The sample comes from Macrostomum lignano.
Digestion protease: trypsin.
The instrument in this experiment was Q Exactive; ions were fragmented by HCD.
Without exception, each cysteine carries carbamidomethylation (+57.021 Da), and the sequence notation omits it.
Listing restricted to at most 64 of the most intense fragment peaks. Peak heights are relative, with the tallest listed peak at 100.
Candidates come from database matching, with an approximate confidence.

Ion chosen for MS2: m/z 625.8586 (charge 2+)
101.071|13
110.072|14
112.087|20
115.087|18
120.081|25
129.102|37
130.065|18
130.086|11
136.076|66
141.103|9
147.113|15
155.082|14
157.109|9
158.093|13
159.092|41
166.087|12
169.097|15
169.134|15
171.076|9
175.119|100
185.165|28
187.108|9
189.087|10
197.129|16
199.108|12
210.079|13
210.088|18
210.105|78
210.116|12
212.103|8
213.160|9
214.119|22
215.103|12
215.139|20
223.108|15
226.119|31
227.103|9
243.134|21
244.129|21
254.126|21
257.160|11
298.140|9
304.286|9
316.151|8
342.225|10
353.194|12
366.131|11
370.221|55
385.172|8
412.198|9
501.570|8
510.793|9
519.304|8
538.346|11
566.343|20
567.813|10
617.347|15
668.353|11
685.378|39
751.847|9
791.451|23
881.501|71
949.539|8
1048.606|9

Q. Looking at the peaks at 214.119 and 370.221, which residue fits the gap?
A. The observed gap, 156.102, agrees with the residue mass of arginine (R), 156.101.

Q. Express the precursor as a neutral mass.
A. 1249.703 Da, calculated as (m/z − 1.00728) × 2.

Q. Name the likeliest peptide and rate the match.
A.
1. VNRPVPQWVR: firm

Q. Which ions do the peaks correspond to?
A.
175.119 → y1+
685.378 → y5+
881.501 → y7+
519.304 → y8++
214.119 → b2+
370.221 → b3+
566.343 → b5+
791.451 → b7+
157.109 → y1-H2O+
158.093 → y1-NH3+
257.160 → y2-NH3+
668.353 → y5-NH3+
510.793 → y8-NH3++
567.813 → y9-NH3++
353.194 → b3-NH3+
342.225 → a3+
538.346 → a5+
617.347 → precursor-NH3++
412.198 → internal PQW
101.071 → Q immonium
112.087 → R-NH3 immonium
159.092 → W immonium

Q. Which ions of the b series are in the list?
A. b2, b3, b5 and b7.

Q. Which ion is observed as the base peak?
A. Assignment for m/z 175.119: y1+, i.e. the last residue (R), charge 1+.